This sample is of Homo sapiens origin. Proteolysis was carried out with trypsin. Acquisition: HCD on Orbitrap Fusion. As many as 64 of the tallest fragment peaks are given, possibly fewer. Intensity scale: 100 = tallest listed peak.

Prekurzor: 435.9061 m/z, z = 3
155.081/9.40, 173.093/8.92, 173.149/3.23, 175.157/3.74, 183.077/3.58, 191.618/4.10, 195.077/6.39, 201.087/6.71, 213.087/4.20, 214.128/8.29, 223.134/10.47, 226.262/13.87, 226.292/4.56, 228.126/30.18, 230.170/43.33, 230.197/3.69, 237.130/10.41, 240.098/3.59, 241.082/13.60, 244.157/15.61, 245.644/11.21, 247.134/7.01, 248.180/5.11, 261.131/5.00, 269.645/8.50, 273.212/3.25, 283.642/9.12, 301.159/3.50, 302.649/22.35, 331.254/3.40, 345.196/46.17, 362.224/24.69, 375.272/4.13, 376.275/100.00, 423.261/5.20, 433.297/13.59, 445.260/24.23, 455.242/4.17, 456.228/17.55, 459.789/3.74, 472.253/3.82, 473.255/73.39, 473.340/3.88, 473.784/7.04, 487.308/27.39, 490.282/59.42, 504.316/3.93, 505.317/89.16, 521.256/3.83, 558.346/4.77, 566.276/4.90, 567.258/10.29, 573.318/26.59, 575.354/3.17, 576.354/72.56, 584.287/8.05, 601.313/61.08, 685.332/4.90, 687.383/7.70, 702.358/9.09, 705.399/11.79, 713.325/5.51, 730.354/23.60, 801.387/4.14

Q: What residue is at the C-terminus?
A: Lysine, symbol K.

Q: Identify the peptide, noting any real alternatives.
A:
* [TMT6plex]-DQQEAEK[TMT6plex] 99%

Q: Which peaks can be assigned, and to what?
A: 173.093 internal EA-CO, 183.077 internal EA-H2O, 201.087 internal EA, 230.170 tag ion, 244.157 y2-H2O++, 345.196 b1, 376.275 y1, 445.260 a2, 455.242 b2-H2O, 456.228 b2-NH3, 472.253 y6-H2O++, 473.255 b2, 487.308 y2-H2O, 505.317 y2, 558.346 y3-H2O, 573.318 a3, 576.354 y3, 584.287 b3-NH3, 601.313 b3, 687.383 y4-H2O, 702.358 a4, 705.399 y4, 713.325 b4-NH3, 730.354 b4, 801.387 b5

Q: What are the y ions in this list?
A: y1, y2, y3 and y4.

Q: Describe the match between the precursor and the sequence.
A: From the calculated m/z, 435.9065, an error of -1.0 ppm follows.